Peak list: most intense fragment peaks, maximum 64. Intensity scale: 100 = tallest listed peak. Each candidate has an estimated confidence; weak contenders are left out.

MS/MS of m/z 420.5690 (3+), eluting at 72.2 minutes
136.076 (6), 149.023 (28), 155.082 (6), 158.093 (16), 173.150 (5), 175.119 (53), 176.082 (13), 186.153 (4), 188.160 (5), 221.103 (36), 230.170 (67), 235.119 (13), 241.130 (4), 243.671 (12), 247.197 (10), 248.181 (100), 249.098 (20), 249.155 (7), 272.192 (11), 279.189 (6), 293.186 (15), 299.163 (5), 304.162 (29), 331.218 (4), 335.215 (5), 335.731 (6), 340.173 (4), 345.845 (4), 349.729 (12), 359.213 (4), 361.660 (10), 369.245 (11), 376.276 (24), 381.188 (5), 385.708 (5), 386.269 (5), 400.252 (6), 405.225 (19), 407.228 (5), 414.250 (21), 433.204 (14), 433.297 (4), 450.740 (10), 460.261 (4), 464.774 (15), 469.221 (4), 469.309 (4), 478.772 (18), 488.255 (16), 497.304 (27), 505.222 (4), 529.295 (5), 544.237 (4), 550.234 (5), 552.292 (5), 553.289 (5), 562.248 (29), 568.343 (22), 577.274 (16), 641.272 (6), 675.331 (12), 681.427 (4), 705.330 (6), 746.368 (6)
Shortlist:
- [+229.1629]-RQALEEER [very high]
Formula: C49[13C]4H91N16[15N]O18
Monoisotopic mass: 1258.6833 Da
Mass error: +1.5 ppm
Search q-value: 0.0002
From protein: Pleckstrin homology-like domain family B member 1 (PHLDB1, Q86UU1)
Ions assigned:
230.170: whole tag
175.119: y1
304.162: y2
562.248: y4
497.304: b2-NH3
568.343: b3-NH3
414.250: b5²⁺
478.772: b6²⁺
158.093: y1-NH3
293.186: b3²⁺
433.204: y3
349.729: b4²⁺
675.331: y5
249.155: b2-NH3²⁺
746.368: y6
386.269: b1
544.237: y4-H2O
681.427: b4-NH3

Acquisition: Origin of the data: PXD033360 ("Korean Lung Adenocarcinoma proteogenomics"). organism=Homo sapiens. Recorded for this sample: material: lung tissue; clinical group: never-smoker lung adenocarcinoma without EGFR or ALK alteration; extract: tryptic peptides, high-pH reversed-phase fraction, global proteome; fraction: 10. Proteins were subjected to digestion with trypsin. Spectra from Q Exactive, fragmentation method HCD.